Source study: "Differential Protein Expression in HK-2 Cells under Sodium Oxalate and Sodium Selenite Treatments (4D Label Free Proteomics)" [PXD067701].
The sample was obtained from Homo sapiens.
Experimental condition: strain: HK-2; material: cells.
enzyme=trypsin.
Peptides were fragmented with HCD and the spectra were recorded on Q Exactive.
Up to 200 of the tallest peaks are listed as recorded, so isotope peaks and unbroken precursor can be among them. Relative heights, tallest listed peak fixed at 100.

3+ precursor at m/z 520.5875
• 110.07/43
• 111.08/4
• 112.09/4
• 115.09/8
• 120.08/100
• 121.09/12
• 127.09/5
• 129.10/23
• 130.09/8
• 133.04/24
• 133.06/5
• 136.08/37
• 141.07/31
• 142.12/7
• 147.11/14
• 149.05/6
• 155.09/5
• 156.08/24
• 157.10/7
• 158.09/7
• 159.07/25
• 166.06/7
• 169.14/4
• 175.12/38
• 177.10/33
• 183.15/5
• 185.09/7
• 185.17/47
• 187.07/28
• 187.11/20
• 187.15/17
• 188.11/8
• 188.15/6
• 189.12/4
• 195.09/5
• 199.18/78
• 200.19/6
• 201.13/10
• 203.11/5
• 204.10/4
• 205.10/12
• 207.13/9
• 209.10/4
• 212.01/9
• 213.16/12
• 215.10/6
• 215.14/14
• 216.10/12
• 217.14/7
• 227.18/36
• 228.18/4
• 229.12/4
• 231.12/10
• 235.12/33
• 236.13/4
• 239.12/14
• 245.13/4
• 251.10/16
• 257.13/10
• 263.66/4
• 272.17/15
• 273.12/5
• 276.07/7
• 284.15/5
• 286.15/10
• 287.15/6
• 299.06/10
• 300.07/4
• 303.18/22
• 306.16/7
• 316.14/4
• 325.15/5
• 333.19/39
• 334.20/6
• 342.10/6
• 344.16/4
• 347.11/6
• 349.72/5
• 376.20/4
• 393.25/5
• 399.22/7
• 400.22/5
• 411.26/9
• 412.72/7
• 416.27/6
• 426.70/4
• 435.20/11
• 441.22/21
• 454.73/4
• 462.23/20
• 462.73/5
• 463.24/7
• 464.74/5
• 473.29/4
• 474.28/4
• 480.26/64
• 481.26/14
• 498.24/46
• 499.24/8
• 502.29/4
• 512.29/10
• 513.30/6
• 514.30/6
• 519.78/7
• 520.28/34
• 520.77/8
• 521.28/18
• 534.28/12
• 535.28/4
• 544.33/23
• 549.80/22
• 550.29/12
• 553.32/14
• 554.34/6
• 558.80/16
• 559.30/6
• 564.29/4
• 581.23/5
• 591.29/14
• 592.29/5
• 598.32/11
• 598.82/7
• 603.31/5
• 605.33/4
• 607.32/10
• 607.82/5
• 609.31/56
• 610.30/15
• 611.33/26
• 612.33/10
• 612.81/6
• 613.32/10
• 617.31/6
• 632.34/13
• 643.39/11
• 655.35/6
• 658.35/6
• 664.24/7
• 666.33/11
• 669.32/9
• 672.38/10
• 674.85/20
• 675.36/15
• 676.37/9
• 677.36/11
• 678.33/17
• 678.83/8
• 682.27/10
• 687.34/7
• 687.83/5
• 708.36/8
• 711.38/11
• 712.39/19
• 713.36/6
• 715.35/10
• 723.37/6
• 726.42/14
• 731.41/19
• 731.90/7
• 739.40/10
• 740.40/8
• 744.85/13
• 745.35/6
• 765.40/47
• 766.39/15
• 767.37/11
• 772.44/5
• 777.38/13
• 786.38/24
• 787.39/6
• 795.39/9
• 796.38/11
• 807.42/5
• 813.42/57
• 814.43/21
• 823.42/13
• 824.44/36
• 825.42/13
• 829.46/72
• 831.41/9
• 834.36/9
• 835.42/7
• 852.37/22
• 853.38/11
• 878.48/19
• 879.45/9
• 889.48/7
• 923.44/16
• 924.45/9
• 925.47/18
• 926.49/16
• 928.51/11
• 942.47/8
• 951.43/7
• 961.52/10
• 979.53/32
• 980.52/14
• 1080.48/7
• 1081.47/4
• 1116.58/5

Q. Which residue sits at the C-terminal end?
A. The residue is arginine (R).

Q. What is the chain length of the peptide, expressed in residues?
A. Residues: 14.

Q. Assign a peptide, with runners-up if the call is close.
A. ADC[Carbamidomethyl]PHTIGVEFGTR (0.99)

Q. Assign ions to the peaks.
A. 110.07 = Imm-H; 111.08 = Imm-H 13C; 112.09 = Imm-R-NH3; 120.08 = Imm-F; 121.09 = Imm-F 13C; 133.04 = Imm-C(cam); 158.09 = y1-NH3; 159.07 = a2; 175.12 = y1; 187.07 = b2; 333.19 = y3; 334.20 = y3 13C; 347.11 = b3; 426.70 = b8++; 480.26 = y4; 481.26 = y9-H2O++; 549.80 = y10-H2O++; 558.80 = y10++; 581.23 = b5; 591.29 = y5-H2O; 592.29 = y5-H2O 13C; 598.32 = y11-H2O++; 598.82 = y11-H2O++ 13C; 607.32 = y11++; 607.82 = y11++ 13C; 609.31 = y5; 664.24 = b6-H2O; 678.33 = y12-H2O++; 678.83 = y12-H2O++ 13C; 682.27 = b6; 687.34 = y12++; 708.36 = y6; 744.85 = y13++; 745.35 = y13++ 13C; 765.40 = y7; 834.36 = b8-H2O; 852.37 = b8; 853.38 = b8 13C; 878.48 = y8; 951.43 = b9; 961.52 = y9-H2O; 979.53 = y9; 1080.48 = b10; 1116.58 = y10

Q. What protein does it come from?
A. Ras-related protein Rab-14 (RAB14, P61106), residues 38 to 51.

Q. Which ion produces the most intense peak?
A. At m/z 120.08: Imm-F, corresponding to the immonium ion of phenylalanine.